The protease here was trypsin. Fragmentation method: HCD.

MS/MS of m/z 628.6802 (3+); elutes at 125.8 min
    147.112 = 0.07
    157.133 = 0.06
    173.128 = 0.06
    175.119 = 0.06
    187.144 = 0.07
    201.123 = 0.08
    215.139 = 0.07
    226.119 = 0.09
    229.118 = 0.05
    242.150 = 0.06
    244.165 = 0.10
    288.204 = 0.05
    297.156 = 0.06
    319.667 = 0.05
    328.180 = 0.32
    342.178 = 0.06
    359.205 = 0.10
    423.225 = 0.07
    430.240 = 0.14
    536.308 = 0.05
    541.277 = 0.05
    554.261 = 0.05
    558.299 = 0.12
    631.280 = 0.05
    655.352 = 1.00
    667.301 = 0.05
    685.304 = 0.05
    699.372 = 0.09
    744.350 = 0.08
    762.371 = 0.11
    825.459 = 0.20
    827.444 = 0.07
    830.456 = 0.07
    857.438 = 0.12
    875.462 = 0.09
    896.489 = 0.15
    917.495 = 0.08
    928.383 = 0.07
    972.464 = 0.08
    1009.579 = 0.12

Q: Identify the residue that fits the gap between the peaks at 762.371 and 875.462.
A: They sit 113.091 apart, and that matches leucine or isoleucine (L/I) (residue mass 113.084).

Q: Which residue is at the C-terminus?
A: Arginine, R.

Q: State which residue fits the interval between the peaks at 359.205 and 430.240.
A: Peak-to-peak difference 71.035; matches alanine (A), residue mass 71.037.

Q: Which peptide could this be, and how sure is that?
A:
- LTLSEM[+15.9949]AILAGLPQAPSR 0.99

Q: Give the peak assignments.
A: [(175.119, "y1+"), (359.205, "y3+"), (430.240, "y4+"), (558.299, "y5+"), (655.352, "y6+"), (328.180, "y6++"), (825.459, "y8+"), (896.489, "y9+"), (1009.579, "y10+"), (215.139, "b2+"), (762.371, "b7+"), (875.462, "b8+"), (342.178, "y3-NH3+"), (541.277, "y5-NH3+"), (319.667, "y6-NH3++"), (857.438, "b8-H2O+"), (187.144, "a2+"), (173.128, "internal-LS-CO"), (201.123, "internal-LS"), (226.119, "internal-PQ"), (242.150, "internal-LAG"), (297.156, "internal-PQA")]
Probably mixed in: TDHSIMQDMQYIFEK, charge 3, m/z 629.29; its peaks: y1+ 147.112, y3+ 423.225, y4+ 536.308, b5+ 554.261, y5+ 699.372, b8+ 928.383